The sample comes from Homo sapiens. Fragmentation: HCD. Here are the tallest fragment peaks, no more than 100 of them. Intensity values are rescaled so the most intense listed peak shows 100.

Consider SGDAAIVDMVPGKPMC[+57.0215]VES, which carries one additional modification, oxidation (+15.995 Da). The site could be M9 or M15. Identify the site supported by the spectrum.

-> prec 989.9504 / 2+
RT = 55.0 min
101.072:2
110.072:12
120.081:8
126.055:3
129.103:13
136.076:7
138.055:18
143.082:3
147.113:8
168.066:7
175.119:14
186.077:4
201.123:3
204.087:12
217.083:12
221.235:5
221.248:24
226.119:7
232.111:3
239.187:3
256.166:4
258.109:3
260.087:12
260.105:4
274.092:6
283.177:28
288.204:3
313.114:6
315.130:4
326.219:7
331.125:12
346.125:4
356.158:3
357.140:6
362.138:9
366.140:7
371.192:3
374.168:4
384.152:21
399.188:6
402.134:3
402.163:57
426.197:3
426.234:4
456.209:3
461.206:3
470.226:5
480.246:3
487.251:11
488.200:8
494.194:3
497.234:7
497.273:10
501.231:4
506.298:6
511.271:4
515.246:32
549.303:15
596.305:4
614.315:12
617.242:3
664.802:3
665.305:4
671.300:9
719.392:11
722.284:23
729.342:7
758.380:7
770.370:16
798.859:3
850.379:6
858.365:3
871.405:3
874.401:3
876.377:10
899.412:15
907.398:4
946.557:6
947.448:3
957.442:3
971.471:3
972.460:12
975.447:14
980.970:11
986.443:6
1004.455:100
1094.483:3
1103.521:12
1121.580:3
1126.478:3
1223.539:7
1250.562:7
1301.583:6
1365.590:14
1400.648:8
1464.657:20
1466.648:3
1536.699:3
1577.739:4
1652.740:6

With the modification at M9, the peptide reads SGDAAIVDM[+15.9949]VPGKPMC[+57.0215]VES. The ion evidence from y6 at 722.284, b10 at 975.447 and y9 at 1004.455 matches a modified M9 and not a modification on M15.

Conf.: 0.99
Interpreted peaks: 143.08 is internal AA | 217.08 is y2-H2O | 232.11 is internal C[+57.0215]V-CO | 256.17 is internal AAI | 258.11 is internal DAA | 260.09 is b3 | 260.11 is internal C[+57.0215]V | 283.18 is internal PGK | 313.11 is b4-H2O | 315.13 is internal GDAA | 331.13 is b4 | 362.14 is internal VDM[+15.9949] | 371.19 is internal DAAI | 374.17 is a5 | 384.15 is b5-H2O | 402.16 is b5 | 461.21 is internal VDM[+15.9949]V | 487.25 is a6 | 488.20 is internal PMC[+57.0215]V | 494.19 is y4 | 497.23 is b6-H2O | 511.27 is internal PGKPM | 515.25 is b6 | 596.31 is b7-H2O | 614.32 is b7 | 617.24 is internal PMC[+57.0215]VE | 671.30 is internal PGKPMC[+57.0215] | 722.28 is y6 | 729.34 is b8 | 850.38 is y7 | 858.37 is b9-H2O | 876.38 is b9 | 907.40 is y8 | 947.45 is a10 | 957.44 is b10-H2O | 975.45 is b10 | 986.44 is y9-H2O | 1004.46 is y9 | 1103.52 is y10 | 1250.56 is y11 | 1301.58 is y12-CH4SO | 1365.59 is y12 | 1400.65 is y13-CH4SO | 1464.66 is y13 | 1577.74 is y14